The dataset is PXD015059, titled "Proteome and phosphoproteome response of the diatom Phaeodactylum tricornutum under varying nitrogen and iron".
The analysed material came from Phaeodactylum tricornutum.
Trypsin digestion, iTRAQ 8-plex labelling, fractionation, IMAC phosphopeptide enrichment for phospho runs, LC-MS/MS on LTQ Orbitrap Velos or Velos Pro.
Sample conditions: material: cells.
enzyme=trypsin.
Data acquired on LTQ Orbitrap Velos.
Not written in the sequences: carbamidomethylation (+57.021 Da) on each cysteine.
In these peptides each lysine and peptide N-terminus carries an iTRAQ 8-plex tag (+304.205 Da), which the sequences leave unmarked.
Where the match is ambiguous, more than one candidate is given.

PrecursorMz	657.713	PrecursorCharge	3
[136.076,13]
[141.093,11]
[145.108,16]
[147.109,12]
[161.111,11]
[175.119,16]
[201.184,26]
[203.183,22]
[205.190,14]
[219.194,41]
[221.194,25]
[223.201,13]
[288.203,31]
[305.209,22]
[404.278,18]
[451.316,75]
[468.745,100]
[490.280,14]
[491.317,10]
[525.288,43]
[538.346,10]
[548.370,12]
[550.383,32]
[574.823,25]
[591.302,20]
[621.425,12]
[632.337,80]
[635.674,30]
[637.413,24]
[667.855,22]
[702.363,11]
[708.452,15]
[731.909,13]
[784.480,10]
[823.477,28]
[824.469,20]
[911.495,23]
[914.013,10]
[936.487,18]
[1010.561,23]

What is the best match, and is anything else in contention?
RISCDIVDASVK [near certain, 99%]

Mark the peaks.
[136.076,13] n/a
[141.093,11] n/a
[145.108,16] n/a
[147.109,12] n/a
[161.111,11] n/a
[175.119,16] n/a
[201.184,26] n/a
[203.183,22] n/a
[205.190,14] n/a
[219.194,41] n/a
[221.194,25] n/a
[223.201,13] n/a
[288.203,31] n/a
[305.209,22] cleaved tag
[404.278,18] n/a
[451.316,75] y1
[468.745,100] b5++
[490.280,14] n/a
[491.317,10] n/a
[525.288,43] b6++
[538.346,10] n/a
[548.370,12] n/a
[550.383,32] y2
[574.823,25] b7++
[591.302,20] n/a
[621.425,12] n/a
[632.337,80] b8++
[635.674,30] n/a
[637.413,24] y3
[667.855,22] b9++
[702.363,11] b10-H2O++
[708.452,15] y4
[731.909,13] n/a
[784.480,10] n/a
[823.477,28] y5
[824.469,20] n/a
[911.495,23] n/a
[914.013,10] n/a
[936.487,18] b5
[1010.561,23] n/a